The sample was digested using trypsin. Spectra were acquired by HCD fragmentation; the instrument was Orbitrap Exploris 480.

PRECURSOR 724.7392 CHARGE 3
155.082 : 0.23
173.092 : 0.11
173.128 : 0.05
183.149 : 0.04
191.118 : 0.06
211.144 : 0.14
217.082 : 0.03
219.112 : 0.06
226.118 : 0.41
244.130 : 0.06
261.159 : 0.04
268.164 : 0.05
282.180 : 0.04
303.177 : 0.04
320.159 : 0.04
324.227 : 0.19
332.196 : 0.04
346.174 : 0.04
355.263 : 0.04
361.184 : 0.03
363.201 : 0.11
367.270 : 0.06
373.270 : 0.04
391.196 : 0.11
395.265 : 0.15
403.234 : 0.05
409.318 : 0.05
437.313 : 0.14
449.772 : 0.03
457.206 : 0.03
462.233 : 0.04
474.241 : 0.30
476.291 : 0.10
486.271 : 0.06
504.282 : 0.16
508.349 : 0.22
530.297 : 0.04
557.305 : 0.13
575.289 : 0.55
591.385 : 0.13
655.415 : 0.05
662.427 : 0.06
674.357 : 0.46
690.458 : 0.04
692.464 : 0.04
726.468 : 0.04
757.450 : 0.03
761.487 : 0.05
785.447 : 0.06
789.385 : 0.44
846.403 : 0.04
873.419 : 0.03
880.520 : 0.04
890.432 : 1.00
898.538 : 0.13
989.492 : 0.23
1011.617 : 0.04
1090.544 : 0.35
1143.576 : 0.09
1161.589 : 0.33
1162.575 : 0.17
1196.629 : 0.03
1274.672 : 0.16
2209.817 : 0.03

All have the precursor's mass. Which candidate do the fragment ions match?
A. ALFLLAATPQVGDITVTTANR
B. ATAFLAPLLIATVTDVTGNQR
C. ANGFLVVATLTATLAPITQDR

B, namely ATAFLAPLLIATVTDVTGNQR. Counting the matched b and y ions gives 3 for A, 17 for B and 0 for C.

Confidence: very strong
What each peak is: y8 (890.43); y5 (575.29); y6 (674.36); y7 (789.39); b3-H2O (226.12); y10 (1090.54); y11 (1161.59); y4 (474.24); y9 (989.49); b2-H2O (155.08); internal-PLLIA (508.35); internal-PLL (324.23); b5 (504.28); y12 (1274.67); internal-LAPL (395.27); internal-PLLI (437.31); internal-PL (211.14); b9 (898.54); b6-H2O (557.31); b4 (391.20); a4 (363.20); b2 (173.09); y11-H2O (1143.58); b8 (785.45); internal-AF-CO (191.12); b3 (244.13); internal-AF (219.11); b5-H2O (486.27); internal-AFLA (403.23); internal-AFL (332.20); b9-H2O (880.52); internal-PL-CO (183.15); b10 (1011.62); internal-FL (261.16); internal-TAF (320.16); y2 (303.18); internal-LAP (282.18); internal-TD (217.08)